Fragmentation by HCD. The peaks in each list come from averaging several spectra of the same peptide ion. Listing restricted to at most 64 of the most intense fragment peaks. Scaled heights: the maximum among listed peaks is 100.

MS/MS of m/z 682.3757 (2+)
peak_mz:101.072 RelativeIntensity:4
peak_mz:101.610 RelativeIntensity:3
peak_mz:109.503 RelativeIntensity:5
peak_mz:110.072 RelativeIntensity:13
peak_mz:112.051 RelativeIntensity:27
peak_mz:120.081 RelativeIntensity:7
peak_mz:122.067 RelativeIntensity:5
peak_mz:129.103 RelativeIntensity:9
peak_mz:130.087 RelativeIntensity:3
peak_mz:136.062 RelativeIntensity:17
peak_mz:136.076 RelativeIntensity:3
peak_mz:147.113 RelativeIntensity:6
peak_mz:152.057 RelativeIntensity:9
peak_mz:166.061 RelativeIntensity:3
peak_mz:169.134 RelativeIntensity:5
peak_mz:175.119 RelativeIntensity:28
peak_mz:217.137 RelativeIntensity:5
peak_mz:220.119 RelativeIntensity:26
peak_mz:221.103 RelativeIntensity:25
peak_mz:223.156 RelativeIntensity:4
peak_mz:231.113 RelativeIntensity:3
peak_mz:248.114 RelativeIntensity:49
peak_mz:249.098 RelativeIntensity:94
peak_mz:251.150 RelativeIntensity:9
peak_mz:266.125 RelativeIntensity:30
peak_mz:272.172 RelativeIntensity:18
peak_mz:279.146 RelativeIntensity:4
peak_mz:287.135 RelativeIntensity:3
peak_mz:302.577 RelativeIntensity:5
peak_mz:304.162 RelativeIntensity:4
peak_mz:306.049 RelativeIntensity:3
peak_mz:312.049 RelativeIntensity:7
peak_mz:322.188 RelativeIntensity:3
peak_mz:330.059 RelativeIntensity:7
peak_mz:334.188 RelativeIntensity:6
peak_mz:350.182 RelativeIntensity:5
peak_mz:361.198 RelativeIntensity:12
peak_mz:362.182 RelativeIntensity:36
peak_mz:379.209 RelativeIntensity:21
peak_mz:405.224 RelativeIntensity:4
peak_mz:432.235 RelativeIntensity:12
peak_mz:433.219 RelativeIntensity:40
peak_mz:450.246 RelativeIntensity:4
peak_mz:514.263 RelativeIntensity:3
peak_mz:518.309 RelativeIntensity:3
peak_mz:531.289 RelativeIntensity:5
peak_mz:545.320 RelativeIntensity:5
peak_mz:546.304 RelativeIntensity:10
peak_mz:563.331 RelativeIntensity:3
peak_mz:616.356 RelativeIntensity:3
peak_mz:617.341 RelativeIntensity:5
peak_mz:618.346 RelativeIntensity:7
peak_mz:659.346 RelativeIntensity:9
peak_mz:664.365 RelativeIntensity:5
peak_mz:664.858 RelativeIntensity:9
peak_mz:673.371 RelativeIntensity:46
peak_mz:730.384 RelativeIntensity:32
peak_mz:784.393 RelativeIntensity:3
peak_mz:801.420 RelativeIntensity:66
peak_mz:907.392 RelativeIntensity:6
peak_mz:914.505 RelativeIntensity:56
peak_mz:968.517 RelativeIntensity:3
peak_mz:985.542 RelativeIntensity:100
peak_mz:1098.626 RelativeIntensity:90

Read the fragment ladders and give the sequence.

The neutral mass is 1362.737 Da for the 2+ precursor at m/z 682.3757.

y ladder (C-terminus first), start = water + proton (19.018):
y1 175.119: +156.101 = R
y2 304.162: +129.043 = E
y4 531.289: +227.127 = a mass that would fit A + R, or L/I + N, or Q + V
y5 659.346: +128.057 = Q
y6 730.384: +71.038 = A
y7 801.420: +71.036 = A
y8 914.505: +113.085 = L/I
y9 985.542: +71.037 = A
y10 1098.626: +113.084 = L/I
Going from the last y ion to the whole peptide (MH+): 265.12 = a mass that would fit H + Q

Starting from a proton (1.007), the b series reads from the N-terminus:
b2 266.125: +265.118 = a mass that would fit H + Q
b3 379.209: +113.084 = L/I
b4 450.246: +71.037 = A
b5 563.331: +113.085 = L/I

Putting the steps together: {265.118}LALAAQ{227.127}ER. This is not a full sequence. I and L are not distinguished.

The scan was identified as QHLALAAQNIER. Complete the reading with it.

QH weighs 265.117, for the gap of 265.118.
NI weighs 227.127, for the gap of 227.127.
Calculated mass 1362.737 Da; observed 1362.737 Da.

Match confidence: almost certain
Fragment annotation: 101.072: a_1, 110.072: Imm-H, 175.119: y_1, 223.156: int HL-CO, 248.114: b_2-H2O, 249.098: b_2-NH3, 251.150: int HL, 266.125: b_2, 287.135: y_2-NH3, 304.162: y_2, 322.188: int HLA, 361.198: b_3-H2O, 362.182: b_3-NH3, 379.209: b_3, 432.235: b_4-H2O, 433.219: b_4-NH3, 450.246: b_4, 514.263: y_4-NH3, 531.289: y_4, 545.320: b_5-H2O, 546.304: b_5-NH3, 563.331: b_5, 616.356: b_6-H2O, 617.341: b_6-NH3, 618.346: y_11++, 659.346: y_5, 673.371: precursor-H2O++, 730.384: y_6, 784.393: y_7-NH3, 801.420: y_7, 914.505: y_8, 968.517: y_9-NH3, 985.542: y_9, 1098.626: y_10